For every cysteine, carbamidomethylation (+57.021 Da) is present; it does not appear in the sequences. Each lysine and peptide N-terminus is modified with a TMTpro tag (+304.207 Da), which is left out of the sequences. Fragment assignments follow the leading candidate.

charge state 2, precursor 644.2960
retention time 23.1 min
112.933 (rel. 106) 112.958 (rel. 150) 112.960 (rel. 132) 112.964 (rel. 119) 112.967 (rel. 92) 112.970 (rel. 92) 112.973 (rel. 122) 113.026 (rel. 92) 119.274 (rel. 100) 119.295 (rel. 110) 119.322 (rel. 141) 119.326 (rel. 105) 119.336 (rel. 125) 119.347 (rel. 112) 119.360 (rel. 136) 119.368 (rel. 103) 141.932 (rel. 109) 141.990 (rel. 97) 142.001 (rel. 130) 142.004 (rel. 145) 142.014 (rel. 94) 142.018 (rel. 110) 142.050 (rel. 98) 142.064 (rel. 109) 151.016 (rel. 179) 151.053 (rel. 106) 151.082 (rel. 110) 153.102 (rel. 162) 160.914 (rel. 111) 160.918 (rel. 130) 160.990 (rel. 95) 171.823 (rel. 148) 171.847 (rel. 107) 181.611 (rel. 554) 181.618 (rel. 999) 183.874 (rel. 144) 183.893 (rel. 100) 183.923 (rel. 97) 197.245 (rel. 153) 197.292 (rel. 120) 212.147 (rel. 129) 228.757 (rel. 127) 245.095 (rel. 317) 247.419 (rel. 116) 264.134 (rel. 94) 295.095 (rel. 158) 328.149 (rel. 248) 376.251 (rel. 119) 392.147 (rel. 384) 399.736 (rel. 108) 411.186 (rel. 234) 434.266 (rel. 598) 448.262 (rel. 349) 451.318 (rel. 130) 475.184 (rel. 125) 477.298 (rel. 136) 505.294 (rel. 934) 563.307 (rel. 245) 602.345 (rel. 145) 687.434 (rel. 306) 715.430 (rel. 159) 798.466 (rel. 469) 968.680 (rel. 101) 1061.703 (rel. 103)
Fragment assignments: y2 (295.095) | y3 (392.147) | b1 (376.251) | b2 (505.294) | b3 (602.345) | b4 (715.430) | y3-CH4SO (328.149) | y4-H3PO4 (475.184) | b5-H3PO4 (798.466) | a2 (477.298) | a4 (687.434)
Best hit: AEPLT[Phospho]PM[Oxidation]E
Confidence: 0.99
Alternative assignments: none close
Calculated mass: 1286.5790 Da
Precursor error: -1.2 ppm
Bond coverage: 6 of 7
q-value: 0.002
Protein: HMG box transcription factor BBX (BBX, Q8WY36)
Position in protein: 574-581
Cleavage: one end was not made by the enzyme
Residues the ladder does not order: M7-E8

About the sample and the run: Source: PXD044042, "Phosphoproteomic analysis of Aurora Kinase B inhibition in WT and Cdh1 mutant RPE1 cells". Species: Homo sapiens. The proteins underwent trypsin digestion. These are HCD spectra acquired on Orbitrap Eclipse.